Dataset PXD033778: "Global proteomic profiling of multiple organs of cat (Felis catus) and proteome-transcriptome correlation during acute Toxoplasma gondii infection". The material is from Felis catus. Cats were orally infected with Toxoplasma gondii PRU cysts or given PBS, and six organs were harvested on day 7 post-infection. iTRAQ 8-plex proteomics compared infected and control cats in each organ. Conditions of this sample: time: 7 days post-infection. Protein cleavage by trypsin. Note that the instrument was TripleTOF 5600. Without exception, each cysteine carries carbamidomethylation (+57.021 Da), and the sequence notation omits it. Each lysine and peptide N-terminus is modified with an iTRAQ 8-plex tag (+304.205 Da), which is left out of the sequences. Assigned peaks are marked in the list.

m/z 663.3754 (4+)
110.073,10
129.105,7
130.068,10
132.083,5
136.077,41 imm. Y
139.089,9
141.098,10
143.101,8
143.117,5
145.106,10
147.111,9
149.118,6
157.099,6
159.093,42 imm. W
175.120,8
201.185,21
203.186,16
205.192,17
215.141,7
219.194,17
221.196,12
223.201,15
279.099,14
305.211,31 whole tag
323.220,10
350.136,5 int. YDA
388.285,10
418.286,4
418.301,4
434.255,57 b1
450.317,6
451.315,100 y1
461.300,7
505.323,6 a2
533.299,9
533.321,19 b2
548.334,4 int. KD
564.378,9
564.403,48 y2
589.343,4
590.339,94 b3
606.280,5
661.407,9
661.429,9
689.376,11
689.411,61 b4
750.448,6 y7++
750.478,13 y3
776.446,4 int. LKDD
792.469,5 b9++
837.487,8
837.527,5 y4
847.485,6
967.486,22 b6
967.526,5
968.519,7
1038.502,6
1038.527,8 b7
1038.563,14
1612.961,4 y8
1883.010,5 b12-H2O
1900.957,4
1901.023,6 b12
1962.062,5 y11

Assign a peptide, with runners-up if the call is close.
EVGVYDALKDDSWLK, 0.99

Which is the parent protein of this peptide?
Malate dehydrogenase, cytoplasmic (MDH1, Q7YRU4), residues 206 to 220.

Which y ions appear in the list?
y1, y2, y3, y4, y7, y8 and y11.

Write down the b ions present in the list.
b1, b2, b3, b4, b6, b7, b9 and b12.